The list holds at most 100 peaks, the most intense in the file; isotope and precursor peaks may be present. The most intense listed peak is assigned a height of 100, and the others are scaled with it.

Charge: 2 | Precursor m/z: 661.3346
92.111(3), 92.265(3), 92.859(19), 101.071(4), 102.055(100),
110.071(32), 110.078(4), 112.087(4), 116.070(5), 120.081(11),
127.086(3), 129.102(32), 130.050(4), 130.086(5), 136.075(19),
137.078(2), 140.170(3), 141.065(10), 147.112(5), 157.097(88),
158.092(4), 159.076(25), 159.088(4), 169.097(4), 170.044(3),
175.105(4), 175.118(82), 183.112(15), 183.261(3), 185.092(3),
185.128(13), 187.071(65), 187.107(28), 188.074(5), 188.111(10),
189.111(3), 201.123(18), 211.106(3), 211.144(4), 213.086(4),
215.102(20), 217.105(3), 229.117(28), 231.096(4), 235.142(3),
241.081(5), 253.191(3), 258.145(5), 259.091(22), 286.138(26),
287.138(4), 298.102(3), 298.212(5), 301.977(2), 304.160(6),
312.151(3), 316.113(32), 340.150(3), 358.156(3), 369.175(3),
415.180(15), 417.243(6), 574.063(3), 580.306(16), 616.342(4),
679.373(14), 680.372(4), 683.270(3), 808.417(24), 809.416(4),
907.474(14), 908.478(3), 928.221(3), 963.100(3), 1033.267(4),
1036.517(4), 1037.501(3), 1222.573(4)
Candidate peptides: {"VGEEVEVYLER": "very high, 99%"}
Chemical formula: C58H92N14O21
Precursor error: -1.1 ppm
Intensity explained: 51%
Cleavages seen: 9 of 10
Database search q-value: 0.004
Precursor neutral mass: 1320.655 Da
Cleavage: one end was not made by the enzyme
Marked peaks: 102.055 = immonium E; 112.087 = immonium R-NH3; 129.102 = a2; 136.075 = immonium Y; 137.078 = immonium Y isotope; 157.097 = b2; 158.092 = y1-NH3; 175.118 = y1; 258.145 = a3; 286.138 = b3; 298.102 = int. GEE-H2O; 304.160 = y2; 316.113 = int. GEE; 340.150 = int. EEV-H2O; 358.156 = int. EEV; 415.180 = b4; 417.243 = y3; 580.306 = y4; 679.373 = y5; 680.372 = y5 isotope; 808.417 = y6; 809.416 = y6 isotope; 1036.517 = y8

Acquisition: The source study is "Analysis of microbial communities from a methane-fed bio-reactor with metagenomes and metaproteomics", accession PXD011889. The sample: organism: bioreactor microbial community (Methylocystis, Pseudoxanthomonas, Meiothermus); treatment: methane with selenate as electron acceptor. Digestion was done with trypsin. These are HCD spectra acquired on Q Exactive Plus.